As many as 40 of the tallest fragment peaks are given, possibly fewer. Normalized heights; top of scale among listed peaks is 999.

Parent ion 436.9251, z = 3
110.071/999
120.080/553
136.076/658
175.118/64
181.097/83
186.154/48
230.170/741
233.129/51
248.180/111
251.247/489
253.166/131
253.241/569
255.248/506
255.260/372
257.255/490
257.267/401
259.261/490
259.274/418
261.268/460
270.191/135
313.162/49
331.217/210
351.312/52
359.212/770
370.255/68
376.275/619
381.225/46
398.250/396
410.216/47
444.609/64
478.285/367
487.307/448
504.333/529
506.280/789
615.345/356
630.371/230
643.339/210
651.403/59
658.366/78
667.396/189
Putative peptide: LRQPYFQK[TMT6plex]
Conf.: 99%
Chemical formula: C59[13C]4H98N15[15N]O14 | Precursor error: -1.4 ppm | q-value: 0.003 | From protein: Template-activating factor I (MGAL_10B048940, A0A8B6HGW7) | Protein's organism: Mytilus galloprovincialis
Fragment ions:
110.071/999 "n/a"
120.080/553 "immonium F"
136.076/658 "immonium Y"
175.118/64 "n/a"
181.097/83 "n/a"
186.154/48 "n/a"
230.170/741 "intact tag"
233.129/51 "n/a"
248.180/111 "n/a"
251.247/489 "n/a"
253.166/131 "b2-NH3"
253.241/569 "n/a"
255.248/506 "n/a"
255.260/372 "n/a"
257.255/490 "n/a"
257.267/401 "n/a"
259.261/490 "n/a"
259.274/418 "n/a"
261.268/460 "n/a"
270.191/135 "b2"
313.162/49 "n/a"
331.217/210 "n/a"
351.312/52 "n/a"
359.212/770 "n/a"
370.255/68 "a3"
376.275/619 "y1"
381.225/46 "b3-NH3"
398.250/396 "b3"
410.216/47 "n/a"
444.609/64 "n/a"
478.285/367 "n/a"
487.307/448 "y2-NH3"
504.333/529 "y2"
506.280/789 "n/a"
615.345/356 "n/a"
630.371/230 "a5"
643.339/210 "n/a"
651.403/59 "y3"
658.366/78 "b5"
667.396/189 "n/a"

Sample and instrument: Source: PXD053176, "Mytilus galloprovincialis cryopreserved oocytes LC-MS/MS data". This sample is of Mytilus galloprovincialis origin. Experimental condition: material: oocytes; multiplexed conditions: seawater control, DMSO 1.5 M, ethylene glycol 1.5 M, each cryoprotectant with flash freezing or monitored slow freezing; fraction: 5. Proteins were proteolysed with trypsin. Instrument = LTQ Orbitrap Elite.